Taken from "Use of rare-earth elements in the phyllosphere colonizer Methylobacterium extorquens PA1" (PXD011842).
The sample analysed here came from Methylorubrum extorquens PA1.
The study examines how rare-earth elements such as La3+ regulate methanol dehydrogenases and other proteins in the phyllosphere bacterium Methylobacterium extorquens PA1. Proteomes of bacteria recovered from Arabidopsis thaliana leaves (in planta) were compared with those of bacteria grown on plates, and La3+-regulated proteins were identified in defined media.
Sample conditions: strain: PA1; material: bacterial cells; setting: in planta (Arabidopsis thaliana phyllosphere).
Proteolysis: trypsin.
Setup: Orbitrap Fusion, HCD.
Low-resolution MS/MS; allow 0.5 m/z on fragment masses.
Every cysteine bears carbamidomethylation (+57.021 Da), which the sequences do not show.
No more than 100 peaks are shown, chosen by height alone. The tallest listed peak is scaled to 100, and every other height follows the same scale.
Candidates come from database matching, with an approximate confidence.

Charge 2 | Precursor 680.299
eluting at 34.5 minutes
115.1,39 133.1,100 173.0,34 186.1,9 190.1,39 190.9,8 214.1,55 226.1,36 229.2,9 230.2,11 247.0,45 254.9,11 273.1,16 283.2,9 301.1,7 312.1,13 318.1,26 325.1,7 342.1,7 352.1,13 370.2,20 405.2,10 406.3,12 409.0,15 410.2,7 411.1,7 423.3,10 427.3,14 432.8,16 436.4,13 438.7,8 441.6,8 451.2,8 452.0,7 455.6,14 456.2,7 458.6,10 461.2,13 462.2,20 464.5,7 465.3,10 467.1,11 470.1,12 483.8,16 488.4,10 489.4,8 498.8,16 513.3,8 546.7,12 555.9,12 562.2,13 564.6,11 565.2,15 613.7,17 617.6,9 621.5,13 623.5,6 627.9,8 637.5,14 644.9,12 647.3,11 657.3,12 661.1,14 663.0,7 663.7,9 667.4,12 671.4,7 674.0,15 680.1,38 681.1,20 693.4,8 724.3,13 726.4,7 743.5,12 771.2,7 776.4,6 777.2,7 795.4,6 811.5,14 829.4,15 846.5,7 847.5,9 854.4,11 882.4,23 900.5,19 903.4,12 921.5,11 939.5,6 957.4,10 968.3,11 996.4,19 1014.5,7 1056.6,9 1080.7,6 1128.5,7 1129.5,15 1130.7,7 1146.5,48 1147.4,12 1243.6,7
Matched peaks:
115.1	b1
133.1	y1
186.1	a2
190.1	y2
214.1	b2
247.0	y3
283.2	a3
301.1	y4-NH3
318.1	y4
405.2	y5
462.2	y6
565.2	b6-H2O
671.4	precursor-H2O^2+
726.4	a9
777.2	y11
811.5	b10
903.4	y13-H2O
1014.5	a13
1128.5	y15-H2O
1146.5	y15
1147.4	y15 iso1
Top candidate: [+43.0058]-AVPQGSGGGGSGSAGGN
Match confidence: 85%
Modified residues: carbamylation on the N-terminus; Cleavages seen: 10 of 16; From protein: Lipoprotein (BK022_06025, A0A1S1P8N2); Position in protein: 74-90; Neutral mass: 1358.583 Da; Stretches of unproven order: P3-S6